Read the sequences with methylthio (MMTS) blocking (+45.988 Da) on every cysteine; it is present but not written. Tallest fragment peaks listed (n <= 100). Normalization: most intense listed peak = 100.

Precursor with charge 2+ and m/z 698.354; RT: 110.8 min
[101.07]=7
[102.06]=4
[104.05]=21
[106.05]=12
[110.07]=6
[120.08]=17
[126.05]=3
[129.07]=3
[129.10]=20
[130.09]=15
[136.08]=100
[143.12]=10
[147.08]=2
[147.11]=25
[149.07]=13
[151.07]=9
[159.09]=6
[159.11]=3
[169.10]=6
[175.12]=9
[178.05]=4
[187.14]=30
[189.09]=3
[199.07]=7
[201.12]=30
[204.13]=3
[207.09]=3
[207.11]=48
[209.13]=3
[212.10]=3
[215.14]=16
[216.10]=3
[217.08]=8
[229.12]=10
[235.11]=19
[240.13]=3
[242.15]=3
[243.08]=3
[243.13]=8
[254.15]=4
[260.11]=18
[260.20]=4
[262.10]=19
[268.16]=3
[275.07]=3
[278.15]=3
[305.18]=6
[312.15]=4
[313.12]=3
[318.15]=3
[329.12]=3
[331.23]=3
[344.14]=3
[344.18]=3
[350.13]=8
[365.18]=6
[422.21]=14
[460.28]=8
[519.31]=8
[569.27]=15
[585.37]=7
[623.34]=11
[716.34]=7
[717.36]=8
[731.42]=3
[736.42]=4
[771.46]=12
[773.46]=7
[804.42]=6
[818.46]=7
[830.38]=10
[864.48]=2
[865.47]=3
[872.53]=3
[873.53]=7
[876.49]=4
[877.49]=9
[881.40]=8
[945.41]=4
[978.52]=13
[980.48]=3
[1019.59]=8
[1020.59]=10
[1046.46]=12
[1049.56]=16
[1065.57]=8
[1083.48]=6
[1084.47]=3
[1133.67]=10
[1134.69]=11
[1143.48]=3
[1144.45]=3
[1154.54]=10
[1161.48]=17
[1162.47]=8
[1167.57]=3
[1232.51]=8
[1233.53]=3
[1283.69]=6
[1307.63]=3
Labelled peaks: a2 (201.12), y1 (147.11), y1-H2O (129.10), imm. F (120.08), y1-NH3 (130.09), b2 (229.12), y7 (818.46), b3 (344.14), y10 (1167.57), y6 (731.42)
Rank 1: DLDSFSIDDLKK (confidence 90%)
Molecular formula: C61H98N14O23
Intensity explained: 14%
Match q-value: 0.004
Taxon: Saccharomyces cerevisiae
Precursor neutral mass: 1394.693 Da

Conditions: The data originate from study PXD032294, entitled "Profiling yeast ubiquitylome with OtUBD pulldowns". Sample: Saccharomyces cerevisiae. Conditions of this sample: material: whole cell lysate, affinity pulldown eluate; medium: YPD; time: mid-exponential phase. The enzyme used for digestion was trypsin. Instrument: Q Exactive.